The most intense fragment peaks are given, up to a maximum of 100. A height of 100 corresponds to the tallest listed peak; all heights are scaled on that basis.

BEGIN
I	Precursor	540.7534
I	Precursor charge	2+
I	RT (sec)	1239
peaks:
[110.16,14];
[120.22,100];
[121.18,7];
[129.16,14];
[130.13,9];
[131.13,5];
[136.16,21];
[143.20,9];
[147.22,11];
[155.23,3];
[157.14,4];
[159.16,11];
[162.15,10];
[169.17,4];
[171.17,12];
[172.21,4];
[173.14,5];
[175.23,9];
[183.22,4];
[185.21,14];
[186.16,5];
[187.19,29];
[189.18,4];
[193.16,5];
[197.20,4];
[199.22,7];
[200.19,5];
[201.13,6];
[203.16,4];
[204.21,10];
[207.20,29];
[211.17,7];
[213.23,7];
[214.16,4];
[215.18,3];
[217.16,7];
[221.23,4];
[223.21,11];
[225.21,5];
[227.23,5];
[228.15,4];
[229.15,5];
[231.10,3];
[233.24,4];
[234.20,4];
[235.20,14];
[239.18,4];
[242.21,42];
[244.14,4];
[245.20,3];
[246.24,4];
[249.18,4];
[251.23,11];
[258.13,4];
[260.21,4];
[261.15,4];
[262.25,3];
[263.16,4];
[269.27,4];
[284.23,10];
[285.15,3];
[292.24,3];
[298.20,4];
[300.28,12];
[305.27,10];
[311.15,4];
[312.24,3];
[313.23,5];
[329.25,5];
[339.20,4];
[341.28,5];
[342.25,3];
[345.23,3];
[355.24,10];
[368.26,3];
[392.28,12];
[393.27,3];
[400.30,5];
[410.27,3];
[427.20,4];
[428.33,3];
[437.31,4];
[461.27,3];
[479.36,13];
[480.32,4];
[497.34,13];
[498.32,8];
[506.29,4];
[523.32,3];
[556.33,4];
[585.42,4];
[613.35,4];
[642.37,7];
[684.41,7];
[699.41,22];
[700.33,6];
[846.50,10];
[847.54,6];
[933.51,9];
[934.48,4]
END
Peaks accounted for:
y1-H2O	129.16
imm(Y)	136.16
y1	147.22
y2-NH3	187.19
y2	204.21
a2	207.20
b2-H2O	217.16
b2	235.20
y3	305.27
y4	392.28
y4 iso1	393.27
y5-H2O	461.27
y5	479.36
y5 iso1	480.32
y6	642.37
y7	699.41
y7 iso1	700.33
y8	846.50
y8 iso1	847.54
y9	933.51
b9	934.48
Suggested sequence: FSFGYSSTGK (confidence 0.99)
Modified residues: none
Molecular formula: C50H69N11O16
Monoisotopic mass: 1079.4924 Da
Matched intensity: 30%
Bonds covered: 9 of 9
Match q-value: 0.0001
Source protein: Heterogeneous nuclear ribonucleoprotein U-like protein 1 (408497, A0A7M7R5A5)
Taxon: Apis mellifera
Neutral mass: 1079.492 Da

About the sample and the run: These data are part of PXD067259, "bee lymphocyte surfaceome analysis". The sample was prepared from Apis mellifera. Proteolytic enzyme: trypsin. Mass spectrometer: Orbitrap Exploris 240. Fragmentation method: HCD. Expect fragment mass errors of up to 0.5 m/z.